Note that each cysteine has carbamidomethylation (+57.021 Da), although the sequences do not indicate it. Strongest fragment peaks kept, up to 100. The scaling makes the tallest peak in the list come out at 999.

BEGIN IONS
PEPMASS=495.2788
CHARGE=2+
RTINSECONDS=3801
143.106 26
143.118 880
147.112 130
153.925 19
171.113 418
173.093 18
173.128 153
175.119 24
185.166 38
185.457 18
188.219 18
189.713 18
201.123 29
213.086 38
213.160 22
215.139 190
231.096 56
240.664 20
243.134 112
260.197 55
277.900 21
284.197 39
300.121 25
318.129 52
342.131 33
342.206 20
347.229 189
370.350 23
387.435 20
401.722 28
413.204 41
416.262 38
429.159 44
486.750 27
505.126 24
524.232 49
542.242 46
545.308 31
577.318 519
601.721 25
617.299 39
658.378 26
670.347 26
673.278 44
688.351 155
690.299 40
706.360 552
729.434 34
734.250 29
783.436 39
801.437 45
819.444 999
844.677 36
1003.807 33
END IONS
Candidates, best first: {"AVLETESLK": "85%"}
Modified residues: none
Formula: C43H76N10O16
Monoisotopic mass: 988.5441 Da
Precursor error: -1.0 ppm
Intensity explained: 83%
Neutral mass: 988.543 Da
Stretches of unproven order: A1-V2, T5-E6
Peak assignments: 143.118 -> a(2); 147.112 -> y(1); 171.113 -> b(2); 173.128 -> int SL-CO; 185.166 -> int VL-CO; 201.123 -> int SL; 213.086 -> int ET-H2O; 213.160 -> int VL; 215.139 -> int LE-CO; 231.096 -> int ET; 243.134 -> int LE; 260.197 -> y(2); 284.197 -> b(3); 300.121 -> int TES-H2O; 318.129 -> int TES; 347.229 -> y(3); 577.318 -> y(5); 688.351 -> y(6)-H2O; 706.360 -> y(6); 801.437 -> y(7)-H2O; 819.444 -> y(7)

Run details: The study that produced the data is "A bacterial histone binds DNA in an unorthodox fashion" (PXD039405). Cleavage enzyme: trypsin. Ion dissociation was performed by HCD.